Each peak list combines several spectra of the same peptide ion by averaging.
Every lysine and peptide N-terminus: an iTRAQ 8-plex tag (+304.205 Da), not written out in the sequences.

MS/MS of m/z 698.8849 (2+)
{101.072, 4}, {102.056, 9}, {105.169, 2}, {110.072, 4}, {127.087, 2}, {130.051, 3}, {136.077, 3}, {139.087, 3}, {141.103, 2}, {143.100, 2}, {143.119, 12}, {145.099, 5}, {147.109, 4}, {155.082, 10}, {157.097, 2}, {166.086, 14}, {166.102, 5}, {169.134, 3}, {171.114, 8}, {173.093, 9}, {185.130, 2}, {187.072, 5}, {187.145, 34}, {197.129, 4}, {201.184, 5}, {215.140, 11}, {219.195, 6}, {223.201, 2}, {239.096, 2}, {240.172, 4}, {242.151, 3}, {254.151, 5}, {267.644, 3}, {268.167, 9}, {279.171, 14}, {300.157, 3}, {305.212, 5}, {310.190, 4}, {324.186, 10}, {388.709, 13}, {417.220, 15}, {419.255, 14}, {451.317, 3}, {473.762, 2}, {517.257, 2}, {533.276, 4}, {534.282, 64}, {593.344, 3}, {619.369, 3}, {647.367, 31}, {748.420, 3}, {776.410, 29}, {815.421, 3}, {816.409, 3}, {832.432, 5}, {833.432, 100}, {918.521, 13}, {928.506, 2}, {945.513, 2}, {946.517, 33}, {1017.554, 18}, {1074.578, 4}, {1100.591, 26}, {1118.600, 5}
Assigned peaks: 166.086 y1 | 279.171 y2 | 419.255 b1 | 534.282 b2 | 647.367 b3 | 776.410 b4 | 833.432 b5 | 946.517 b6 | 1017.554 b7 | 1118.600 b8 | 517.257 b2-NH3 | 815.421 b5-H2O | 816.409 b5-NH3 | 928.506 b6-H2O | 1100.591 b8-H2O | 619.369 a3 | 748.420 a4 | 918.521 a6 | 143.119 internal-GL-CO | 145.099 internal-AT-CO | 155.082 internal-AT-H2O | 171.114 internal-GL | 173.093 internal-AT | 185.130 internal-LA | 187.072 internal-EG | 187.145 internal-TL-CO | 197.129 internal-TL-H2O | 215.140 internal-TL | 242.151 internal-GLA | 300.157 internal-IEG | 102.056 imm(E) | 305.212 whole tag
Assignment: NDIEGLATLF
P(correct): 0.99
Modifications: only the fixed ones
Calculated monoisotopic mass: 1395.7553 Da
Share of listed intensity explained: 78%
Bond coverage: 9 of 9
Protein: Probable hydrolase YcaC (ycaC, P21367)
Position in protein: 178-187
Organism: Escherichia coli
Order taken from the database: none

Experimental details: This sample is of Escherichia coli origin. Spectra were acquired by HCD fragmentation.